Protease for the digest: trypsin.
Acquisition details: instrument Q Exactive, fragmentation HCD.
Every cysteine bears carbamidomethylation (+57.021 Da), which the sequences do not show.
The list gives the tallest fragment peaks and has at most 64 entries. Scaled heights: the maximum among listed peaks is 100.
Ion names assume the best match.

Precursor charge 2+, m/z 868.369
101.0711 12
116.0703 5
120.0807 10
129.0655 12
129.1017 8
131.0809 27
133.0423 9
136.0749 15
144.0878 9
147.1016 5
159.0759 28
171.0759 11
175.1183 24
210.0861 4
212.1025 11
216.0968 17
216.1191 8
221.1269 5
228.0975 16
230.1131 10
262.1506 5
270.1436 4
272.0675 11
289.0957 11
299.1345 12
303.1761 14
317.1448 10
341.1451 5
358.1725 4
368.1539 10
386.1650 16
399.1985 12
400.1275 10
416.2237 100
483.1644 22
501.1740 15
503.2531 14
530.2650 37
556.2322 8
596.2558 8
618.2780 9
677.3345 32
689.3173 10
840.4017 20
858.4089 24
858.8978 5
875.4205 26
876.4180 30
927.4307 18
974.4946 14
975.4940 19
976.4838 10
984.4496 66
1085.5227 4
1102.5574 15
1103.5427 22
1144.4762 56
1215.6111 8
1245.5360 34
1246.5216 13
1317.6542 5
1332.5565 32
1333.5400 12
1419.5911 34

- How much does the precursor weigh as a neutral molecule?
  1734.723 Da, where the mass equals 2 times (m/z − 1.00728).

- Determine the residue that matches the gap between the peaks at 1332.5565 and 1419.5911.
  Between the peaks lies a gap of 87.0346, matching serine (S), for which the residue mass is 87.0320.

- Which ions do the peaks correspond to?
  - int(AG-CO), 101.0711
- imm. F, 120.0807
- int(AG), 129.0655
- a(2), 131.0809
- imm. C(cam), 133.0423
- imm. Y, 136.0749
- b(2), 159.0759
- y(1), 175.1183
- int(NP), 212.1025
- b(3), 216.0968
- int(AGT), 230.1131
- y(2), 262.1506
- b(4)-H2O, 299.1345
- b(4), 317.1448
- b(5)-H2O, 386.1650
- y(4)-NH3, 399.1985
- y(4), 416.2237
- y(5), 530.2650
- y(6), 677.3345
- y(7), 840.4017
- y(8), 927.4307
- y(9), 984.4496
- y(10), 1144.4762
- y(11), 1245.5360
- y(12), 1332.5565
- y(13), 1419.5911

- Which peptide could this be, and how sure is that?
  SAGTSSTCGSYFNPGSR
How sure: near certain, 99%

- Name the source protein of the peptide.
  Pancreatic alpha-amylase (AMY2A, P04746, Homo sapiens), residues 123 to 139; it is shared, with other genes numbering 2.

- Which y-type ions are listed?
  y1, y2, y4, y5, y6, y7, y8, y9, y10, y11, y12 and y13.